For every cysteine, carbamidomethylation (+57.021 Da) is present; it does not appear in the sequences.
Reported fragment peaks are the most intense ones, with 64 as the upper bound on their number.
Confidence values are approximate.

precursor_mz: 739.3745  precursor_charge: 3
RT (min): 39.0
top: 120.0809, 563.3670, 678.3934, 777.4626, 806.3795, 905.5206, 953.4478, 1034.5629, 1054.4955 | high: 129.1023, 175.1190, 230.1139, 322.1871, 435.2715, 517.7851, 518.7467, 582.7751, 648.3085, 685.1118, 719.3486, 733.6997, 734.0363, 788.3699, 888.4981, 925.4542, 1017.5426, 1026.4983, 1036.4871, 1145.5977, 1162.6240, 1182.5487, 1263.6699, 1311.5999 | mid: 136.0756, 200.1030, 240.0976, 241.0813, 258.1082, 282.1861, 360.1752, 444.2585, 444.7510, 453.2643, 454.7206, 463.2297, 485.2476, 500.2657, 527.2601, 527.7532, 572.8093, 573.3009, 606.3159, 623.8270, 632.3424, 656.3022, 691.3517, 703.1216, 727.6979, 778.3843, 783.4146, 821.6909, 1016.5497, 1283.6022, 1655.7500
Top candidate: AQREYASFTQEQVDKIFR 0.99
Elemental formula: C98H150N28O31
Calculated mass: 2215.1022 Da
Matched intensity: 89%
Bonds covered: 15 of 17
From protein: Bifunctional aldehyde-alcohol dehydrogenase AdhE (adhE, P0A9Q8)
Peak labels: 175.1190 = y1 +R, 322.1871 = y2 +F, 435.2715 = y3 +I, 563.3670 = y4 +K, 282.1861 = y4^2+, 678.3934 = y5 +D, 777.4626 = y6 +V, 905.5206 = y7 +Q, 453.2643 = y7^2+, 1034.5629 = y8 +E, 517.7851 = y8^2+, 1162.6240 = y9 +Q, 1263.6699 = y10 +T, 632.3424 = y10^2+, 200.1030 = b2 +AQ, 485.2476 = b4 +RE, 648.3085 = b5 +Y, 719.3486 = b6 +A, 360.1752 = b6^2+, 806.3795 = b7 +S, 953.4478 = b8 +F, 1054.4955 = b9 +T, 527.7532 = b9^2+, 1182.5487 = b10 +Q, 1311.5999 = b11 +E, 656.3022 = b11^2+, 888.4981 = y7-17, 444.2585 = y7-18^2+, 444.7510 = y7-17^2+, 1016.5497 = y8-18, 1017.5426 = y8-17, 1145.5977 = y9-17, 572.8093 = y9-18^2+, 573.3009 = y9-17^2+, 623.8270 = y10-17^2+, 788.3699 = b7-18, 1036.4871 = b9-18, 518.7467 = b9-18^2+, 582.7751 = b10-18^2+, 691.3517 = a6, 778.3843 = a7, 925.4542 = a8, 1026.4983 = a9, 1283.6022 = a11, 733.6997 = p-17^3+, 230.1139 = internal TQ, 240.0976 = internal QE-18, 258.1082 = internal QE, 120.0809 = imm(F), 136.0756 = imm(Y), 734.0363 = p-17^3+ M+1

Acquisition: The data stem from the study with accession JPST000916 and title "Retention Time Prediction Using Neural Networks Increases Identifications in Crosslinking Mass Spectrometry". The material is from Escherichia coli. Experimental condition: material: Fanconi anaemia monoubiquitin ligase complex; extract: SCX fractionation; fraction: SCX 25 to 28. The digest was prepared with trypsin. The instrument in this experiment was Q Exactive.